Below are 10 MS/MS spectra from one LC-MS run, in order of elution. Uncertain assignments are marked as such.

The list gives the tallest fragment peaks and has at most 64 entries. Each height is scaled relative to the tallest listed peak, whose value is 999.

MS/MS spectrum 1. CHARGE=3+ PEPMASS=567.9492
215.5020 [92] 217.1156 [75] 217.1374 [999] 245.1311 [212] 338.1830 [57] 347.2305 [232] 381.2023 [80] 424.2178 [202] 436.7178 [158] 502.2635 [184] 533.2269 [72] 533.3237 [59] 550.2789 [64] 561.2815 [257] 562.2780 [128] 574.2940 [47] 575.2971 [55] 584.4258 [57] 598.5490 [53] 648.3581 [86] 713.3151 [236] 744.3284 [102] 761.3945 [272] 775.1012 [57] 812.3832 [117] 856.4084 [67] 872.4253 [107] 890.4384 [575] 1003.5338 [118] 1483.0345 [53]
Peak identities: {"y2 +K[Lactyl]K": 347.2305, "y5 +DSV": 648.3581, "b6": 713.3151, "b7 +V": 812.3832, "precursor-NH3 3+": 562.2780}
Proposed peptide: KPNEDEVNQDSVK[Lactyl]K, very weak
Neutral mass: 1700.826 Da

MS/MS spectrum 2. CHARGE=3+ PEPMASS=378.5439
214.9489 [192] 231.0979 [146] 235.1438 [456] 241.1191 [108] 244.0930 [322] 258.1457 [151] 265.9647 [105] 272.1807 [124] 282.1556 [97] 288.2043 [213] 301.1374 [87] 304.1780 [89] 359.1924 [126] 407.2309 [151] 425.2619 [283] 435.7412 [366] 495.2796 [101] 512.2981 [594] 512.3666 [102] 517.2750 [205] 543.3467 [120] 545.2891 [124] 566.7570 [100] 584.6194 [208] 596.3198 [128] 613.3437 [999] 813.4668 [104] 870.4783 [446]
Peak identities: {"y2 +LR": 288.2043, "y3 +H": 425.2619, "y4 +S": 512.2981, "y5 +T": 613.3437, "y6 +K[Lactyl]": 813.4668, "y6 2+": 407.2309, "y7 +G": 870.4783, "y7 2+": 435.7412, "y8 2+ +Y": 517.2750, "y5-NH3": 596.3198, "a2": 235.1438, "int. GK[Lactyl]": 258.1457, "int. GK[Lactyl]T": 359.1924}
Proposed peptide: VYGK[Lactyl]TSHLR via the M+1 peak, strong
PTMs: lactylation on K4; Neutral mass: 1132.610 Da (M+1 peak)

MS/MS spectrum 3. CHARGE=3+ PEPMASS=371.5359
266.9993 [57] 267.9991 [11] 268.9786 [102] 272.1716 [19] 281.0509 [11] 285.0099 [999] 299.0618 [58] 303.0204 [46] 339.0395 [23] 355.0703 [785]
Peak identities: no assignments
Proposed peptide: unknown
Neutral mass: 1111.586 Da

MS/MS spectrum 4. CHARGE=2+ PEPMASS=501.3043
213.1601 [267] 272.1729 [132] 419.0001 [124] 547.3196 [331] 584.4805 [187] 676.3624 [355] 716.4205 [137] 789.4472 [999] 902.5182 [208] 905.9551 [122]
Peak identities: {"y4": 547.3196, "y5 +E": 676.3624, "y6 +L": 789.4472, "b2 +VL": 213.1601}
Proposed peptide: VLLEK[Lactyl]ATR, moderate
Neutral mass: 1000.594 Da

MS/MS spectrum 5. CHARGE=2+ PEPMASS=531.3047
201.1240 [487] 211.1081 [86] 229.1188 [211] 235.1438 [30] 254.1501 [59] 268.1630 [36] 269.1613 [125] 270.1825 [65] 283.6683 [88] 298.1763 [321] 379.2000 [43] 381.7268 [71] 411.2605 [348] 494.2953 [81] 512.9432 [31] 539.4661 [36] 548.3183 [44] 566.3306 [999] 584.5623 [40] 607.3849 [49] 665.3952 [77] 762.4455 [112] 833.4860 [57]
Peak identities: {"y2 +IH": 269.1613, "y4 +PK[Lactyl]": 566.3306, "y4 2+": 283.6683, "y5 +V": 665.3952, "y6 +P": 762.4455, "y6 2+": 381.7268, "y7 +A": 833.4860, "b2 +EV": 229.1188, "y4-H2O": 548.3183, "b2-H2O": 211.1081, "b4-H2O": 379.2000, "a2": 201.1240, "int. VAP": 268.1630, "int. PK[Lactyl]-CO": 270.1825, "int. PK[Lactyl]": 298.1763, "int. PK[Lactyl]I": 411.2605, "int. PVPK[Lactyl]": 494.2953, "int. PVPK[Lactyl]I": 607.3849}
Proposed peptide: EVAPVPK[Lactyl]IH, strong
PTMs: lactylation on K7; Protein match: Nicotinate-nucleotide pyrophosphorylase [carboxylating] (QPRT, Q15274); Neutral mass: 1060.595 Da

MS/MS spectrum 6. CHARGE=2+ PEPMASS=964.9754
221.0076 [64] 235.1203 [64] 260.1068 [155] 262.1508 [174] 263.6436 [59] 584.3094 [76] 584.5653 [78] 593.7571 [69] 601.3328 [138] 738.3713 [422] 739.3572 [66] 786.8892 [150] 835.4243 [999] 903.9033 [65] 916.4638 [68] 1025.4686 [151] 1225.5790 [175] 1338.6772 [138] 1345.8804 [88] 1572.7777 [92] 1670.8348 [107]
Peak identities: {"y2 +SR": 262.1508, "y5 +PLE": 601.3328, "y8 +TC[Carbamidomethyl]Y": 1025.4686, "y9 +K[Lactyl]": 1225.5790, "y10 +L": 1338.6772, "y11 2+ +H": 738.3713, "y12 +P": 1572.7777, "y12 2+": 786.8892, "y13 2+ +P": 835.4243, "b2 +VC[Carbamidomethyl]": 260.1068, "y5-NH3": 584.3094, "int. PH": 235.1203}
Proposed peptide: VC[Carbamidomethyl]PPHLK[Lactyl]TC[Carbamidomethyl]YPLESR, strong
PTMs: carbamidomethylation on C2, lactylation on K7 and carbamidomethylation on C9; Protein match: Nuclear mitotic apparatus protein 1 (NUMA1, Q14980); Neutral mass: 1927.936 Da

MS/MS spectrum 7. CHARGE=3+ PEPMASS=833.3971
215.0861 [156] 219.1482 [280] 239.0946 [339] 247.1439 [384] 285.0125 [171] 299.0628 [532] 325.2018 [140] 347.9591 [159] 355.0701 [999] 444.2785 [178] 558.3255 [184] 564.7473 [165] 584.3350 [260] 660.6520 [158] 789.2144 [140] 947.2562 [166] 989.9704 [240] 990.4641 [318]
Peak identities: {"y3 +PK[Lactyl]K": 444.2785, "y4 +N": 558.3255, "y16 2+": 989.9704, "b2 +FV": 247.1439, "a2": 219.1482, "y16 2+ M+1": 990.4641}
Proposed peptide: FVLC[Carbamidomethyl]PEC[Carbamidomethyl]ENPETDLHVNPK[Lactyl]K, very weak
Neutral mass: 2497.169 Da

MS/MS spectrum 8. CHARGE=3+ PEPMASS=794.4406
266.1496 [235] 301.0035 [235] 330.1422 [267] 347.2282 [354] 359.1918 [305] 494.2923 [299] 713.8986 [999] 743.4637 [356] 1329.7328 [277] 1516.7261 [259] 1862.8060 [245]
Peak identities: {"y3 +LSK": 347.2282, "y7": 743.4637, "y13": 1329.7328, "y14 2+ +P": 713.8986, "b3 +NSQ": 330.1422, "int. PPA": 266.1496}
Proposed peptide: NSQPIK[Lactyl]TLPPATSTEPSVILSK via the M+1 peak, weak
Neutral mass: 2380.300 Da (M+1 peak)

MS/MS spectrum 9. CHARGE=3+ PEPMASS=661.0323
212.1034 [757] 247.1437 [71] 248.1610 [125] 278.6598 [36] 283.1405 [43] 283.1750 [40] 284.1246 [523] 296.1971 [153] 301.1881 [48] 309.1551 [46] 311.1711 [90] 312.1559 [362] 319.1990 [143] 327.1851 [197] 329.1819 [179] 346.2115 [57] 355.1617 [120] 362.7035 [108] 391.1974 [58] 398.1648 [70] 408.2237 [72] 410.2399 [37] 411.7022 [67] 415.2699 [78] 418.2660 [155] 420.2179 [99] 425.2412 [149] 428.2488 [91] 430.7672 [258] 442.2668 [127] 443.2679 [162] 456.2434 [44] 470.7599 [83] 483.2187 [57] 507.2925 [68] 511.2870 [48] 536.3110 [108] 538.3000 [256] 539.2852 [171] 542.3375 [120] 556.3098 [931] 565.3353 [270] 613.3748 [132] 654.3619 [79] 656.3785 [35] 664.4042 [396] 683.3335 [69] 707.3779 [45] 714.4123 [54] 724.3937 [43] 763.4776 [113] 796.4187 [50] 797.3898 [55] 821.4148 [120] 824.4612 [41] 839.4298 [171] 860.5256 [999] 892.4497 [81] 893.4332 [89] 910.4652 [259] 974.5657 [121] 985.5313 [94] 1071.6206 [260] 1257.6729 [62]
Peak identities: {"y2 +TK": 248.1610, "y3 +A": 319.1990, "y4 +V": 418.2660, "y5 +F": 565.3353, "y5 2+": 283.1750, "y6 +V": 664.4042, "y7 +V": 763.4776, "y8 +P": 860.5256, "y8 2+": 430.7672, "y9 +N": 974.5657, "y10 +P": 1071.6206, "y10 2+": 536.3110, "y12 +DA": 1257.6729, "b2 +QK[Lactyl]": 329.1819, "b3 +L": 442.2668, "b4 +N": 556.3098, "b4 2+": 278.6598, "b5 2+ +P": 327.1851, "b6 +A": 724.3937, "b6 2+": 362.7035, "b7 +D": 839.4298, "b7 2+": 420.2179, "b8 +A": 910.4652, "b2-H2O": 311.1711, "b2-NH3": 312.1559, "b3-NH3": 425.2412, "b4-H2O": 538.3000, "b4-NH3": 539.2852, "b6-NH3": 707.3779, "b7-H2O": 821.4148, "b7-NH3 2+": 411.7022, "b8-H2O": 892.4497, "b8-NH3": 893.4332, "a2": 301.1881, "int. NP": 212.1034, "int. VF": 247.1437, "int. NPA": 283.1405, "int. PAD": 284.1246, "int. PVV": 296.1971, "int. PNP": 309.1551, "int. VVF": 346.2115, "int. PADA": 355.1617, "int. NPAD": 398.1648, "int. PNPV": 408.2237, "int. NPVV": 410.2399, "int. K[Lactyl]LN": 428.2488, "int. PVVF": 443.2679, "int. PNPVV": 507.2925, "int. PVVFV": 542.3375, "int. PVVFVA": 613.3748, "int. PNPVVF": 654.3619}
Proposed peptide: QK[Lactyl]LNPADAPNPVVFVATK, moderate
Neutral mass: 1980.075 Da

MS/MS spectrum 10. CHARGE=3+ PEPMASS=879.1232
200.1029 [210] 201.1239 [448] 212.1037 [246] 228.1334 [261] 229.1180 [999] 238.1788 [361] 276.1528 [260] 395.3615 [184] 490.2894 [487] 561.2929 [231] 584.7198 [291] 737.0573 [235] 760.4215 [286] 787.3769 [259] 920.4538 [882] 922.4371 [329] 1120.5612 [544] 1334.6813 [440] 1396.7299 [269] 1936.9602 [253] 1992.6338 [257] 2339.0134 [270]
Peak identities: {"y2 +EK": 276.1528, "y4 +TL": 490.2894, "y7 +AAQ": 760.4215, "y8 +C[Carbamidomethyl]": 920.4538, "y9 +K[Lactyl]": 1120.5612, "b2 +VE": 229.1180, "a2": 201.1239, "int. AQ": 200.1029, "int. LN": 228.1334}
Proposed peptide: VEVETSGIGDSLLNVK[Lactyl]C[Carbamidomethyl]AAQTLEK via the M+2 peak, very weak; else VEVETSGIGDSLLN[Deamidated]VK[Lactyl]C[Carbamidomethyl]AAQTLEK via the M+1 peak, very weak
The 1 Da shift has two readings: isotope or deamidation.
Neutral mass: 2634.348 Da (M+2 peak)

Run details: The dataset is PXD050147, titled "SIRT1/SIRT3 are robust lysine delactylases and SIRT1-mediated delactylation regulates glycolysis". Sample origin: Homo sapiens. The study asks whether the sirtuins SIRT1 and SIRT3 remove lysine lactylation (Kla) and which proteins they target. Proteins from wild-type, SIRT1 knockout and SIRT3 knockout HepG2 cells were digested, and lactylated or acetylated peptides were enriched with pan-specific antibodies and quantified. Sample details: strain: HepG2; material: cells; health: hepatoblastoma; genotype: SIRT1 knockout; extract: lysine lactylation peptide enrichment (pan anti-Kla). Cleavage enzyme: trypsin. Fragment spectra were generated by HCD and measured on Q Exactive HF.